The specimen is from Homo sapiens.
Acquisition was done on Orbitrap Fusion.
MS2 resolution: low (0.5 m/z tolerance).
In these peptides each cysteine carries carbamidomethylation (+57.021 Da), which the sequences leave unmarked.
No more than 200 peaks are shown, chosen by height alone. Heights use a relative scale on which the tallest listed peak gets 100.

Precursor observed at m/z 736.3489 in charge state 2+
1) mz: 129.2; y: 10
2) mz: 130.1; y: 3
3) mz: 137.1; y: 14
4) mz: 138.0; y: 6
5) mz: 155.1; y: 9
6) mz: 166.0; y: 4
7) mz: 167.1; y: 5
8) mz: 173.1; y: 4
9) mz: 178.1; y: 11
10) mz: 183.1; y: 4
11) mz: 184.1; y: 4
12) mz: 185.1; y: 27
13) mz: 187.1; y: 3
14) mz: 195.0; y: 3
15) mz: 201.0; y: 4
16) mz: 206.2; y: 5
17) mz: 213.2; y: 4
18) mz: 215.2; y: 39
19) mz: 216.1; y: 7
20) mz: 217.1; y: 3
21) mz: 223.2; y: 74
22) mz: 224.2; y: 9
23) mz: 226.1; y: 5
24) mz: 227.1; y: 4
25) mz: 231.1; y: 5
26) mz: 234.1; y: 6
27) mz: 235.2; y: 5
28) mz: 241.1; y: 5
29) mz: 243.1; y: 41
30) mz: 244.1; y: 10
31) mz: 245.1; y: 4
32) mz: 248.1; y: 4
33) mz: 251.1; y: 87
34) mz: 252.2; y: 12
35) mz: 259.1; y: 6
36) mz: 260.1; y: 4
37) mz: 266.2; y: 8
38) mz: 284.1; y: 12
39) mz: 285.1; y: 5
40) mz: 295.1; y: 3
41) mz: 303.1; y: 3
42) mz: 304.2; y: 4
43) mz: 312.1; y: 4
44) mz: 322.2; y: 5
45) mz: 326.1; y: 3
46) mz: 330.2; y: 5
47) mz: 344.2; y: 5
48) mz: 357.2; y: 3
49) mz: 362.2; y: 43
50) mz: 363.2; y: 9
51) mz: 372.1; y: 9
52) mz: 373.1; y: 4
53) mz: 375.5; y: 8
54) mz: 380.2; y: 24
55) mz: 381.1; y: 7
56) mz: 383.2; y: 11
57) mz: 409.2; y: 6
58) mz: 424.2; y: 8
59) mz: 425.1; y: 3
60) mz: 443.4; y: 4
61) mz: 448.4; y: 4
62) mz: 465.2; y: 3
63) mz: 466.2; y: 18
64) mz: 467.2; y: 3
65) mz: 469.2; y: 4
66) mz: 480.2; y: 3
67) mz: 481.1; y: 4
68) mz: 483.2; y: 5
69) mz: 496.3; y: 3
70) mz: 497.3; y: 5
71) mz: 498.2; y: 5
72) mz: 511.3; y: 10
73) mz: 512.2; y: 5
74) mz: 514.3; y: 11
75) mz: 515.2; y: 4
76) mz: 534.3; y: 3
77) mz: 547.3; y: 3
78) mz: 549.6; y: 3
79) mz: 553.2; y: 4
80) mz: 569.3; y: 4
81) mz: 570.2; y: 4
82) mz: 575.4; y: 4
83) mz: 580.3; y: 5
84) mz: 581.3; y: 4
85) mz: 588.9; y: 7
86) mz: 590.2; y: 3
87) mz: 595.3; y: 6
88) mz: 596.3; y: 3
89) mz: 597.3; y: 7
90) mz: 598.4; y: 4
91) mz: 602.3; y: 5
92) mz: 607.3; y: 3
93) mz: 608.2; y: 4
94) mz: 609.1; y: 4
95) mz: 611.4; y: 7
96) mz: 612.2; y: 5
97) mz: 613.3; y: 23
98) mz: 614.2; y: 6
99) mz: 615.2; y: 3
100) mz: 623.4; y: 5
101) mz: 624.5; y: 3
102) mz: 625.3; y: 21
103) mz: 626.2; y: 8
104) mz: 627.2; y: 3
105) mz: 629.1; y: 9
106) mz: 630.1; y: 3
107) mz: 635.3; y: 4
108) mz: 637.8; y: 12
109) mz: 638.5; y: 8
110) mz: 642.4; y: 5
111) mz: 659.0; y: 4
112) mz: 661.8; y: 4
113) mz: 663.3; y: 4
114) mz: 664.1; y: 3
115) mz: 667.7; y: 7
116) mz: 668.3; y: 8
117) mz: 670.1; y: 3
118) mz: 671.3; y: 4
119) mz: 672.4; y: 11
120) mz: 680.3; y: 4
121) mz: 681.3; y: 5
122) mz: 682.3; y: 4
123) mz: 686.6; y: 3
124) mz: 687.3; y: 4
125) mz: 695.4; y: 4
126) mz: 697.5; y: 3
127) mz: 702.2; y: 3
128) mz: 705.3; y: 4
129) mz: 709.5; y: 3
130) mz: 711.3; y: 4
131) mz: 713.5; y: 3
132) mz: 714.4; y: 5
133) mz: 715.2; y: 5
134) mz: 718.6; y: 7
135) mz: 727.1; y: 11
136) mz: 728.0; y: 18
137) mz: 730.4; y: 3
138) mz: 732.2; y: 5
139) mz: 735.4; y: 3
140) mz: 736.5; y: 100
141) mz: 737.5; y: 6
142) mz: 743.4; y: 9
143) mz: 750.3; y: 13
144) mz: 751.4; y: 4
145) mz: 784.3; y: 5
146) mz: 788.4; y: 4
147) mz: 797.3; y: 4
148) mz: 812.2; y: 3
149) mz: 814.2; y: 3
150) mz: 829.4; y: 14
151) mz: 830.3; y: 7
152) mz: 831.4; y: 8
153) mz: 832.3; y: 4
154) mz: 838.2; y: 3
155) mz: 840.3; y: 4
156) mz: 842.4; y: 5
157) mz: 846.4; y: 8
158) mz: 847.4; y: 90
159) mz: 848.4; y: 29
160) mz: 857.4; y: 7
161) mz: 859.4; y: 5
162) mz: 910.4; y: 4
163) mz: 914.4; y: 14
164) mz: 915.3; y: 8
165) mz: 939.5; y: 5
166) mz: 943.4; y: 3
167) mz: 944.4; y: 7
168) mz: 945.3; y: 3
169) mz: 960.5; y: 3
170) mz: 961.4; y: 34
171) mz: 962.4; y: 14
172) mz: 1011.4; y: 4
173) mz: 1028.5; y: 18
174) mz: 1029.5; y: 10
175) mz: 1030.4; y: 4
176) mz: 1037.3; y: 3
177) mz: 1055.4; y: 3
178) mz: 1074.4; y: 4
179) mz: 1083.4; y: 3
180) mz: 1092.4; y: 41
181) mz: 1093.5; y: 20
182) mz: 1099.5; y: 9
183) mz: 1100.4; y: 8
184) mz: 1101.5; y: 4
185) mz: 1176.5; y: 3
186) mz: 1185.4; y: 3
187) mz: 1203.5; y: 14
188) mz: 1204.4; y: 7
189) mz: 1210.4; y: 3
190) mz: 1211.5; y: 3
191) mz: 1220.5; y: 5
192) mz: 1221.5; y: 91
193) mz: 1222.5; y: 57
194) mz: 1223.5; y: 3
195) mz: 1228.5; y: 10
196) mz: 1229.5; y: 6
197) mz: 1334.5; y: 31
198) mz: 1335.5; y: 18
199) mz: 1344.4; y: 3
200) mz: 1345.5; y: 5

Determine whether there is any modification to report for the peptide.
Yes, the peptide bears a heavy SILAC label on R12.

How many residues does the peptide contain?
12 residues in total.

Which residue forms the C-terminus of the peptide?
R, arginine.

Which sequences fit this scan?
HLEMNPHFGSHR[+10.0083] (prob. 99%)

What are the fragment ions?
185.1 = y1 | 322.2 = y2 | 409.2 = y3 | 466.2 = y4 | 613.3 = y5 | 750.3 = y6 | 847.4 = y7 | 424.2 = y7^2 | 961.4 = y8 | 1092.4 = y9 | 1221.5 = y10 | 1334.5 = y11 | 251.1 = b2 | 380.2 = b3 | 511.3 = b4 | 625.3 = b5 | 859.4 = b7 | 167.1 = y1-18 | 595.3 = y5-18 | 829.4 = y7-18 | 944.4 = y8-17 | 1203.5 = y10-18 | 362.2 = b3-18 | 607.3 = b5-18 | 608.2 = b5-17 | 705.3 = b6-17 | 223.2 = a2 | 483.2 = a4 | 597.3 = a5 | 363.2 = b3-18 13C | 381.1 = b3 13C | 467.2 = y4 13C | 614.2 = y5 13C | 626.2 = b5 13C | 751.4 = y6 13C | 848.4 = y7 13C | 945.3 = y8-17 13C | 962.4 = y8 13C | 1093.5 = y9 13C | 1222.5 = y10 13C | 1335.5 = y11 13C